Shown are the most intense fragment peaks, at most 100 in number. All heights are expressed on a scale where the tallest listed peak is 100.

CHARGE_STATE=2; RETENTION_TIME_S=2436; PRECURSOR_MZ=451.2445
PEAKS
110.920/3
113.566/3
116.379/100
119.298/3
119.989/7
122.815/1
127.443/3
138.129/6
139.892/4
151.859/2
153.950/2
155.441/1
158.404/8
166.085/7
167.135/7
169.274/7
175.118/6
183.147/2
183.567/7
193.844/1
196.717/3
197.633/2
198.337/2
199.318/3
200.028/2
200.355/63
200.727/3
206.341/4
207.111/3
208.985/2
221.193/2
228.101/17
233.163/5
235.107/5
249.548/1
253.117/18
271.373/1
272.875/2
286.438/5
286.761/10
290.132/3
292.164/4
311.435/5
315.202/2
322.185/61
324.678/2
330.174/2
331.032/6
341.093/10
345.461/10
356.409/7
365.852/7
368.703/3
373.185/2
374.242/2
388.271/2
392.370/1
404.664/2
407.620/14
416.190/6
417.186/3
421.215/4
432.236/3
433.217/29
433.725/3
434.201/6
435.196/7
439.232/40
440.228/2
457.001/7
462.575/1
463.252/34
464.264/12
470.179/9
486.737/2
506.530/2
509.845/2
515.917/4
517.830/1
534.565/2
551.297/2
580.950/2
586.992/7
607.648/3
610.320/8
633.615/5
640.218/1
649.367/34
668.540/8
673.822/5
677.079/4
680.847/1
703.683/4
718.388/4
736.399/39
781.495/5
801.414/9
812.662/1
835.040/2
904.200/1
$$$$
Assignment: KYFPLSF
ID confidence: low
Fragment assignments: 166.085 y1, 253.117 y2, 463.252 y4, 610.320 y5, 292.164 b2, 439.232 b3, 649.367 b5, 736.399 b6, 368.703 b6++, 235.107 y2-H2O, 718.388 b6-H2O

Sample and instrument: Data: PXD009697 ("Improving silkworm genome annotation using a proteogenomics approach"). The origin of the sample is Bombyx mori. Proteogenomic reannotation of the silkworm genome using about 9.8 million mass spectra pooled from earlier proteomics analyses of many silkworm tissues (silk glands, gonads, head, brain, endocrine glands, hemolymph, fat body, embryo) of domestic silkworm and posterior silk gland of wild silkworm. Spectra were searched to find new genes, splice variants and corrected gene models. The peptides come from proteins digested with trypsin. Note that the instrument was LTQ Orbitrap.